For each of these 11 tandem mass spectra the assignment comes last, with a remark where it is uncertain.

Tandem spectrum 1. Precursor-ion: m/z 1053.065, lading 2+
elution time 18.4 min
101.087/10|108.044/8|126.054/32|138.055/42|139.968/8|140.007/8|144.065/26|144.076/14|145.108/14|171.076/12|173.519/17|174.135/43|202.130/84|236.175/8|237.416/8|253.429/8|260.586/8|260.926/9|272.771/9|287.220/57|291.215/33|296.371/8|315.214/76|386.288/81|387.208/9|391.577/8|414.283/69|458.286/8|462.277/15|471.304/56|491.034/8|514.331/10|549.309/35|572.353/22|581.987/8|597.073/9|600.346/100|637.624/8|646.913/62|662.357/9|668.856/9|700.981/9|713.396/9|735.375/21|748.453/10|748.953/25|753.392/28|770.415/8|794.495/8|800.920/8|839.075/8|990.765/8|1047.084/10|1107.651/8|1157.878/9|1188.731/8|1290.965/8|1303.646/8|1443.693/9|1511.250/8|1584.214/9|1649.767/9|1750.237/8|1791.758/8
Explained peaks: y1 +K[iTRAQ4plex] = 291.215; y3 +GN = 462.277; y4 +S = 549.309; y6 +GE = 735.375; y13^2+ = 753.392; b1 +[iTRAQ4plex]-G = 202.130; b2 +L = 315.214; b3 +V = 414.283; b4 +G = 471.304; b5 +E = 600.346; b6 +P[Oxidation] = 713.396; b7 +G = 770.415; a1 = 174.135; a2 = 287.220; a3 = 386.288; a5 = 572.353; internal P[Oxidation]G = 171.076; intact tag = 145.108
Match: [iTRAQ4plex]-GLVGEP[Oxidation]GP[Oxidation]AGSK[iTRAQ4plex]GESGNK[iTRAQ4plex] (0.75); or something unlisted (0.25)

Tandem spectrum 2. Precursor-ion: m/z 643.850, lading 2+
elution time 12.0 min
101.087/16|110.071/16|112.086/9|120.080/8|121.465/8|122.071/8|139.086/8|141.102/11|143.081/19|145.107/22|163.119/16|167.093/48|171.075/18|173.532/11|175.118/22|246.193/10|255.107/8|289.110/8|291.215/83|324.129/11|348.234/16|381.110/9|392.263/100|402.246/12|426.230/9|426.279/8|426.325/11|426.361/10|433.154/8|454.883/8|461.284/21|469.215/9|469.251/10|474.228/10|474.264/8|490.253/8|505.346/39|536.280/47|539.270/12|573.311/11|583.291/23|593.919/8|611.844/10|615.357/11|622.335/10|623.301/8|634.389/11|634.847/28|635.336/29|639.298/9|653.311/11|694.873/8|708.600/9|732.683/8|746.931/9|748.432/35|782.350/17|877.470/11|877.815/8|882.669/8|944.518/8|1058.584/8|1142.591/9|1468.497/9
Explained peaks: y1 +K[iTRAQ4plex] = 291.215; y2 +T = 392.263; y3 +I = 505.346; y4 +E = 634.389; y5 +N = 748.432; y6 +E = 877.470; y7^2+ +H[Carbamidomethyl] = 536.280; b3 +[iTRAQ4plex]-AH[Carbamidomethyl]E = 539.270; b4 +N = 653.311; b5 +E = 782.350; precursor-18^2+ = 634.847; precursor-17^2+ = 635.336; internal H[Carbamidomethyl]E = 324.129; Imm-H = 110.071; intact tag = 145.107
Match: [iTRAQ4plex]-AH[Carbamidomethyl]ENEITK[iTRAQ4plex] (0.75); or something unlisted (0.25)

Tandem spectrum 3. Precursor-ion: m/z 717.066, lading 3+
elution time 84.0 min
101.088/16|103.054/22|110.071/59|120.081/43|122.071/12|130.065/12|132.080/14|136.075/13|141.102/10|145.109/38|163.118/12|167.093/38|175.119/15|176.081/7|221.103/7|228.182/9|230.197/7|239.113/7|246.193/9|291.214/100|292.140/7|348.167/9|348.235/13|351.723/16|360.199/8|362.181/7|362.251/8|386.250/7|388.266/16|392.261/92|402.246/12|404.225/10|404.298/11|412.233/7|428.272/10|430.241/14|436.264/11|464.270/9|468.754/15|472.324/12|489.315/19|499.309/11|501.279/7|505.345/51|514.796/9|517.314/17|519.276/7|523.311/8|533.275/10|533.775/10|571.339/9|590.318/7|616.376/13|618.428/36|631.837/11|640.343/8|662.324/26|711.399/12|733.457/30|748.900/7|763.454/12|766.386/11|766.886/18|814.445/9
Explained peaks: y1 +K[iTRAQ4plex] = 291.214; y2 +T = 392.261; y3 +I = 505.345; y4 +I = 618.428; y5 +D = 733.457; b2 +[iTRAQ4plex]-LQ = 386.250; b3 +H = 523.311; b6^2+ +LE[Carbamidomethyl]N = 468.754; b7^2+ +E = 533.275; b9^2+ +LT = 640.343; b11^2+ +HD = 766.386; y11-17^2+ = 748.900; b9-17^2+ = 631.837; a1 = 230.197; precursor-17^3+ = 711.399; internal TH-18 = 221.103; internal TH = 239.113; Imm-H = 110.071; intact tag = 145.109; b7^2+ 13C = 533.775; b11^2+ 13C = 766.886
Match: [iTRAQ4plex]-LQHLE[Carbamidomethyl]NELTHDIITK[iTRAQ4plex] (0.35); or [iTRAQ4plex]-LQHLENELTH[Carbamidomethyl]DIITK[iTRAQ4plex] (0.25); or [iTRAQ4plex]-LQH[Carbamidomethyl]LENELTHDIITK[iTRAQ4plex] (0.05); or something unlisted (0.35)
The site of the modification is ambiguous.

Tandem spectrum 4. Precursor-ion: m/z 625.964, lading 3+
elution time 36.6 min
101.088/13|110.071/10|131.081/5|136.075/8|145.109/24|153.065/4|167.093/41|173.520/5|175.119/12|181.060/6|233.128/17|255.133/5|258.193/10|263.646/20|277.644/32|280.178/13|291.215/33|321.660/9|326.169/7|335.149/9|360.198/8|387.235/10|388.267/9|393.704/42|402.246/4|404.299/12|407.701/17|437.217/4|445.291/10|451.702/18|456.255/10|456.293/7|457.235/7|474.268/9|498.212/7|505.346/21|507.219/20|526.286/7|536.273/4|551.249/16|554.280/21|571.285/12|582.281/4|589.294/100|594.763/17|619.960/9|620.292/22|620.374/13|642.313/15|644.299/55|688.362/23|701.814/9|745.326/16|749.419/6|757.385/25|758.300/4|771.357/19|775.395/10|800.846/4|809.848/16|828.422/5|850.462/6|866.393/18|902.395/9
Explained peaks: none
Match: not identified

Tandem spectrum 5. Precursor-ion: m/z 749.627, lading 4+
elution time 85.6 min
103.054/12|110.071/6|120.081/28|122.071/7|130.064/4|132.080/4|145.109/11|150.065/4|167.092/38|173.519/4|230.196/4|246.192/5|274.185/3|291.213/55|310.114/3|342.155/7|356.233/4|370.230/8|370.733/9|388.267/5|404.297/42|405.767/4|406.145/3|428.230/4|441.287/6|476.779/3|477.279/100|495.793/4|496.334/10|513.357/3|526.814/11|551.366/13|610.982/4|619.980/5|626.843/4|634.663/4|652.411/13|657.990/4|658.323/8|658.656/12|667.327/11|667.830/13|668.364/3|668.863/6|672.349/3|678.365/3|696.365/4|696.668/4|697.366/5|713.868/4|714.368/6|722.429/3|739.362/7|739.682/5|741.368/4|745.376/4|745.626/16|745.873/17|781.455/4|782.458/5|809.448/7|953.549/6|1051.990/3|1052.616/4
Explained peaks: y1 +K[iTRAQ4plex] = 291.213; y2 +L = 404.297; y3 +F = 551.366; y4 +T = 652.411; y5 +E = 781.455; y9^2+ = 667.327; b3 +[iTRAQ4plex]-LVR = 513.357; b5^2+ +PE = 370.230; b7 +VD = 953.549; b7^2+ = 477.279; b8 +V = 1052.616; b8^2+ = 526.814; b10^2+ +MC[Carbamidomethyl] = 672.349; b15^3+ = 657.990; y1-17 = 274.185; y9-18^2+ = 658.323; b3-17 = 496.334; b5-17 = 722.429; b11-18^2+ = 713.868; a1 = 230.196; precursor-17^4+ = 745.376; internal H[Carbamidomethyl]D = 310.114; internal FH[Carbamidomethyl] = 342.155; Imm-H = 110.071; Imm-F = 120.081; intact tag = 145.109; y9^2+ 13C = 667.830; b11-18^2+ 13C = 714.368
Match: [iTRAQ4plex]-LVRPEVDVMC[Carbamidomethyl]TAFH[Carbamidomethyl]DNEETFLK[iTRAQ4plex] (0.55); or [iTRAQ4plex]-LVRPEVDVMC[Carbamidomethyl]TAFHDNE[Carbamidomethyl]ETFLK[iTRAQ4plex] (0.15); or something unlisted (0.30)
The site of the modification is ambiguous.

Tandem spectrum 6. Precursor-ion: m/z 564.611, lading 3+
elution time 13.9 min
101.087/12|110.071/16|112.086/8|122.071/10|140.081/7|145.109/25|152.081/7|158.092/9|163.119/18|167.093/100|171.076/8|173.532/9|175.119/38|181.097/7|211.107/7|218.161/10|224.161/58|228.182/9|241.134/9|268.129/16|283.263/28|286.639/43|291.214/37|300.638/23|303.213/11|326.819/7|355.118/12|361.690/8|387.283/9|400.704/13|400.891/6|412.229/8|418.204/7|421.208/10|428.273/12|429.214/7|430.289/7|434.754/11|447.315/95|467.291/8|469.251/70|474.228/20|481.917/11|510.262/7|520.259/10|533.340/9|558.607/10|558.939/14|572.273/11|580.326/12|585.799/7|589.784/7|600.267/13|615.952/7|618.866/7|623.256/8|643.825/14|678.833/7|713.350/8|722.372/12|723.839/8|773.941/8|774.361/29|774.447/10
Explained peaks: y1 +R = 175.119; y2 +K[iTRAQ4plex] = 447.315; y2^2+ = 224.161; y4 +C[Carbamidomethyl]D = 722.372; y4^2+ = 361.690; y8^2+ = 643.825; y9^2+ +C[Carbamidomethyl] = 723.839; b3 +[iTRAQ4plex]-TC[Carbamidomethyl]H[Carbamidomethyl] = 600.267; b3^2+ = 300.638; b4 +I = 713.350; b5^2+ +Q = 421.208; b8^2+ +EC[Carbamidomethyl]D = 623.256; y1-17 = 158.092; y2-17 = 430.289; a1 = 218.161; a3 = 572.273; precursor-18^3+ = 558.607; precursor-17^3+ = 558.939; Imm-H = 110.071; Imm-R-17 = 112.086; intact tag = 145.109
Match: [iTRAQ4plex]-TC[Carbamidomethyl]H[Carbamidomethyl]IQEC[Carbamidomethyl]DK[iTRAQ4plex]R (0.90)
Elemental formula: C62[13C]6H114N22[15N]2O22S2 | Source protein: Thrombospondin-1 (THBS1, P07996)

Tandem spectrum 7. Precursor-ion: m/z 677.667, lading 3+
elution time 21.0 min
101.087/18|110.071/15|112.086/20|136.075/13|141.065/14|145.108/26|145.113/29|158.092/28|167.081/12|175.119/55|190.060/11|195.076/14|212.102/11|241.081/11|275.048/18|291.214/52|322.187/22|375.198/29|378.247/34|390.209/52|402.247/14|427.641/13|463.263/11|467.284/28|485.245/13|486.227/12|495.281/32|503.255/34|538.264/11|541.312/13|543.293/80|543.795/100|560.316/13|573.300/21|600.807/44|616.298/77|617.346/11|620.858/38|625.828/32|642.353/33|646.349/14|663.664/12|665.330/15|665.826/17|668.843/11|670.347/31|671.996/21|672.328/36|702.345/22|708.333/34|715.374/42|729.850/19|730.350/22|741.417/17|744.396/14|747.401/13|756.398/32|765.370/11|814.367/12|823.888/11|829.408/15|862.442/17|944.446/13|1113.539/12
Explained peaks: y1 +R = 175.119; y3 +AE = 375.198; y4 +Q = 503.255; y6 +QL = 744.396; y9^2+ +RGQ = 543.293; y10^2+ +D = 600.807; y11^2+ +E = 665.330; y12^2+ +E = 729.850; b3 +[iTRAQ4plex]-LE[Carbamidomethyl]E = 573.300; b4 +E = 702.345; b10^2+ = 708.333; y1-17 = 158.092; y4-18 = 485.245; y4-17 = 486.227; precursor-17^3+ = 671.996; Imm-R-17 = 112.086; intact tag = 145.108; y9^2+ 13C = 543.795; y11^2+ 13C = 665.826; precursor-17^3+ 13C = 672.328; y12^2+ 13C = 730.350
Match: [iTRAQ4plex]-LE[Carbamidomethyl]EEEDRGQQLQAER (0.35); or [iTRAQ4plex]-LEE[Carbamidomethyl]EEDRGQQLQAER (0.35); or something unlisted (0.30)
The site of the modification is ambiguous.

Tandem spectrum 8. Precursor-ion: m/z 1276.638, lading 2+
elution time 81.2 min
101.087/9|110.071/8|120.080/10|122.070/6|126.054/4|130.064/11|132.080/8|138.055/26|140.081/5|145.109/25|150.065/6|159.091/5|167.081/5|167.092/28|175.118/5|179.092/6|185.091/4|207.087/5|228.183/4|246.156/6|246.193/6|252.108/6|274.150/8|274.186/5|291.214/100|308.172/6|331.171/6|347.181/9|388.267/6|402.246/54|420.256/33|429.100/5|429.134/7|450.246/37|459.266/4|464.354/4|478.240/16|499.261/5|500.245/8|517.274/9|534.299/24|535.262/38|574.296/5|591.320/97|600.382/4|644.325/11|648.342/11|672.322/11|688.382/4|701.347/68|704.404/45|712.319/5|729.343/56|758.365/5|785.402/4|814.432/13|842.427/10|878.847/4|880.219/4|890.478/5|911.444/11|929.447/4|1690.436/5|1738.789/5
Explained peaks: y1 +K[iTRAQ4plex] = 291.214; y2 +E = 420.256; y3 +N = 534.299; y4 +G = 591.320; y5 +L = 704.404; y6 +W = 890.478; b1 +[iTRAQ4plex]-E = 274.150; b2 +G = 331.171; b3 +F = 478.240; b4 +G = 535.262; b5 +H[Carbamidomethyl] = 729.343; b6 +L = 842.427; b13^2+ = 758.365; y1-17 = 274.186; y2-18 = 402.246; y3-17 = 517.274; y4-17 = 574.296; b7-18 = 911.444; a1 = 246.156; a3 = 450.246; a5 = 701.347; a6 = 814.432; internal SP-18 = 167.081; internal SP = 185.091; internal GH[Carbamidomethyl] = 252.108; internal H[Carbamidomethyl]L = 308.172; Imm-H = 110.071; Imm-F = 120.080; Imm-W = 159.091; intact tag = 145.109
Match: [iTRAQ4plex]-EGFGH[Carbamidomethyl]LSPTGTTEFWLGNEK[iTRAQ4plex] (0.75); or something unlisted (0.25)

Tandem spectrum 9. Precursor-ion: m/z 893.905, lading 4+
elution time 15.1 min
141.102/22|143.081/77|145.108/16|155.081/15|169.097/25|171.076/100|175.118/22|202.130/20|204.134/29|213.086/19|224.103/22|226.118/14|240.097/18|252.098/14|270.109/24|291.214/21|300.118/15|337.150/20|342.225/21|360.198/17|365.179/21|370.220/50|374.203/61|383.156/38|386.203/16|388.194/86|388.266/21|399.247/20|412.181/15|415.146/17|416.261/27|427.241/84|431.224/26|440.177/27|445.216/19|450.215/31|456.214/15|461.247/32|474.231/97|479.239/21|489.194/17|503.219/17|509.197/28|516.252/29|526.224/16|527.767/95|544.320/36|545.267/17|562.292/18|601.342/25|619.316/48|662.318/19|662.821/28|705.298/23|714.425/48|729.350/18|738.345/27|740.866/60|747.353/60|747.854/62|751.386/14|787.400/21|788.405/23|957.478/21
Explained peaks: y1 +R = 175.118; y3 +GQ = 360.198; y4 +T = 461.247; y5 +T = 562.292; y6 +G = 619.316; y8 +PA = 787.400; y10 +P[Oxidation]G = 957.478; y10^2+ = 479.239; y11^2+ +P = 527.767; y14^2+ +PDG = 662.318; y16^2+ +P[Oxidation]G = 747.353; b1 +[iTRAQ4plex]-G = 202.130; b3 +PA = 370.220; b4 +G = 427.241; b8 = 751.386; b14^2+ = 740.866; y5-17 = 545.267; y16-18^2+ = 738.345; a3 = 342.225; a4 = 399.247; internal PAG = 226.118; internal GPD = 270.109; internal P[Oxidation]GE = 300.118; internal PP[Oxidation]GP = 365.179; internal P[Oxidation]GPD = 383.156; internal DP[Oxidation]GE = 415.146; internal P[Oxidation]GPDG = 440.177; intact tag = 145.108; y14^2+ 13C = 662.821; y16^2+ 13C = 747.854
Match: [iTRAQ4plex]-GPAGPP[Oxidation]GGP[Oxidation]GDK[iTRAQ4plex]GDP[Oxidation]GEDGQP[Oxidation]GPDGPP[Oxidation]GPAGTTGQR (0.35); or something unlisted (0.65)

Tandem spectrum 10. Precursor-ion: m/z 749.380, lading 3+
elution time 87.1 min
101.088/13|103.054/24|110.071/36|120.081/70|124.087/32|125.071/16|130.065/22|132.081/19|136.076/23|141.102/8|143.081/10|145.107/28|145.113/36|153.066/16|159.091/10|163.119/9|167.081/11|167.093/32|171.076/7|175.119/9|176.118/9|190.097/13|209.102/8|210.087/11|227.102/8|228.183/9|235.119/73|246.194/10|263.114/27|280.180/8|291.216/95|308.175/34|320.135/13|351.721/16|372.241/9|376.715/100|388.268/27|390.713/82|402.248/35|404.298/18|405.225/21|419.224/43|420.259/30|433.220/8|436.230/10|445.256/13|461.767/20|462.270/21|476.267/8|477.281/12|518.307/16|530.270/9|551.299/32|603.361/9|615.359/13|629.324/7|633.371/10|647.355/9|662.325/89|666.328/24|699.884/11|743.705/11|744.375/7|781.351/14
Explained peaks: y1 +R = 175.119; y5^2+ = 280.180; y7^2+ +AL = 372.241; b4 = 615.359; precursor-17^3+ = 743.705
Match: [iTRAQ4plex]-Q[Deamidated]EVIC[Carbamidomethyl]PC[Carbamidomethyl]ASSPEALTVAIR (0.25); or [iTRAQ4plex]-ENEDSC[Carbamidomethyl]VTFMRAASVLK[iTRAQ4plex] picked at isotope +1 (0.10); or something unlisted (0.65)

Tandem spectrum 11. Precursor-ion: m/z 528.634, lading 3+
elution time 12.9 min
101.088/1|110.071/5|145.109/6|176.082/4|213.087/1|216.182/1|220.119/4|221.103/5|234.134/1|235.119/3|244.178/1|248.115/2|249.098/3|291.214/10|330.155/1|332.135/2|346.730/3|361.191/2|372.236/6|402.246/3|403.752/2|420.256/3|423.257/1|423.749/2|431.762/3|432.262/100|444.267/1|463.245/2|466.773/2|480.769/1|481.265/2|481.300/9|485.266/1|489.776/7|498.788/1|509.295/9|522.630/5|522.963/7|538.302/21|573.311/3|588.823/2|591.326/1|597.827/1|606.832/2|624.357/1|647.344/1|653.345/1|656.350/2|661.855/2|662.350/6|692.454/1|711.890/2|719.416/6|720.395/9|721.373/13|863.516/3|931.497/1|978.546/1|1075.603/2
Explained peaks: y1 +K[iTRAQ4plex] = 291.214; y2 +E = 420.256; y3 +K[iTRAQ4plex] = 692.454; y3^2+ = 346.730; y4^2+ +N = 403.752; y5 +G = 863.516; y5^2+ = 432.262; y6 +N[Deamidated] = 978.546; y6^2+ = 489.776; y7 +P = 1075.603; y7^2+ = 538.302; y8^2+ +H = 606.832; b1 +[iTRAQ4plex]-V = 244.178; b2 +Q = 372.236; b3 +H = 509.295; b5 +PN[Deamidated] = 721.373; b5^2+ = 361.191; b9^2+ = 647.344; y2-18 = 402.246; y5-18^2+ = 423.257; y5-17^2+ = 423.749; y6-18^2+ = 480.769; y6-17^2+ = 481.265; y8-18^2+ = 597.827; y9-18^2+ = 661.855; y9-17^2+ = 662.350; a1 = 216.182; a3 = 481.300; precursor-18^3+ = 522.630; precursor-17^3+ = 522.963; internal PN[Deamidated] = 213.087; internal HP = 235.119; internal GNK[iTRAQ4plex] = 444.267; internal GNK[iTRAQ4plex]E = 573.311; internal PN[Deamidated]GNK[iTRAQ4plex] = 656.350; Imm-H = 110.071; intact tag = 145.109
Match: [iTRAQ4plex]-VQHPN[Deamidated]GNK[iTRAQ4plex]EK[iTRAQ4plex] (0.99)
Elemental formula: C60[13C]9H114N19[15N]3O20 | Source protein: Immunoglobulin heavy constant mu (IGHM, P01871)

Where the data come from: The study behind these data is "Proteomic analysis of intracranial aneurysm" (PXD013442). The sample is from Homo sapiens. Experimental condition: material: brain vessel tissue; groups in itraq mix: control and three intracranial aneurysm subgroups (pooled). Proteolysis: trypsin. Fragment spectra were generated by HCD and measured on LTQ Orbitrap.